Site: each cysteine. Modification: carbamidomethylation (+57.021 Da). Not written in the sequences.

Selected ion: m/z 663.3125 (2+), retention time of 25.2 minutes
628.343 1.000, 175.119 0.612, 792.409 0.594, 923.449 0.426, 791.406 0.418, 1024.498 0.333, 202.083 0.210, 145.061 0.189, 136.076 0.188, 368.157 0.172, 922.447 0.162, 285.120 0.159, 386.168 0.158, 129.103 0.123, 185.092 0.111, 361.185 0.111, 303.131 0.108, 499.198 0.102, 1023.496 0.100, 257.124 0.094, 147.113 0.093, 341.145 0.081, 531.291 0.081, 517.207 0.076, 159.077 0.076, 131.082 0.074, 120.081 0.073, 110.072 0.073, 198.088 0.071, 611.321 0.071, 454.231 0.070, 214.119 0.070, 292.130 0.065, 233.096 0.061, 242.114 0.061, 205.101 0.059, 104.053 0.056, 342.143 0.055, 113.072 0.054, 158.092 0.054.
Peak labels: 175.119 is y1 +R, 361.185 is y3 +AD, 531.291 is y5 +GI, 628.343 is y6 +P, 791.406 is y7 +Y, 922.447 is y8 +M, 1023.496 is y9 +T, 145.061 is b2 +SG, 202.083 is b3 +G, 303.131 is b4 +T, 158.092 is y1-NH3, 611.321 is y6-NH3, 285.120 is b4-H2O, 386.168 is b5-H2O, 517.207 is b6-H2O, 131.082 is int GT-CO, 159.077 is int GT, 205.101 is int TM-CO, 233.096 is int TM, 454.231 is int PGIAD, 104.053 is M immonium, 136.076 is Y immonium
First choice: SGGTTMYPGIADR
Certainty: high
PTMs: none
Molecular formula: C55H88N16O20S
Theoretical neutral mass: 1324.6082 Da
Explained intensity: 61%
Measured neutral mass: 1324.610 Da
Stretches of unproven order: S1-G2, G9-I10, A11-D12

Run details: Experimental condition: material: dried whole insect powder. Cleaved with trypsin. Analysis was carried out on Q Exactive HF.